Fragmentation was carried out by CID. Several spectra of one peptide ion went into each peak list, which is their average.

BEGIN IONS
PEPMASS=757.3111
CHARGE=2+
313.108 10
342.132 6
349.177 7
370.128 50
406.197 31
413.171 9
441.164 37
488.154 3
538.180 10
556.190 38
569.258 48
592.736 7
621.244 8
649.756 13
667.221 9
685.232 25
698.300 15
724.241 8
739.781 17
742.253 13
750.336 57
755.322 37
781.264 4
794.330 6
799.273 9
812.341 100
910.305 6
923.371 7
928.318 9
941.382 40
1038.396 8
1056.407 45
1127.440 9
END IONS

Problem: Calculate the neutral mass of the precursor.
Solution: The expression (m/z − 1.00728) × 2 evaluates to 1512.608 Da.

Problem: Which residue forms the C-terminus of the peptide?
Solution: That is arginine (R).

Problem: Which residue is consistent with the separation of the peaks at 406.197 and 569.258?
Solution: gap=163.061; residue=tyrosine (Y); residue mass=163.063

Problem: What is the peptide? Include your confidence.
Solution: QSGGGADEGGEYGSSR
Estimated confidence: 99%

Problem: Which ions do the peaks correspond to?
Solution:
- b4-17, 313.108
- y3, 349.177
- b5-17, 370.128
- y4, 406.197
- b6-17, 441.164
- b7-17, 556.190
- y5, 569.258
- y12^2+, 592.736
- y13^2+, 621.244
- y14^2+, 649.756
- b8-17, 685.232
- y6, 698.300
- b9-17, 742.253
- y7, 755.322
- y8-18, 794.330
- b10-17, 799.273
- y8, 812.341
- y9-18, 923.371
- b11-17, 928.318
- y9, 941.382
- y10-18, 1038.396
- y10, 1056.407
- y11, 1127.440

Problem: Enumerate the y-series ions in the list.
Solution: y3, y4, y5, y6, y7, y8, y9, y10, y11, y12, y13 and y14.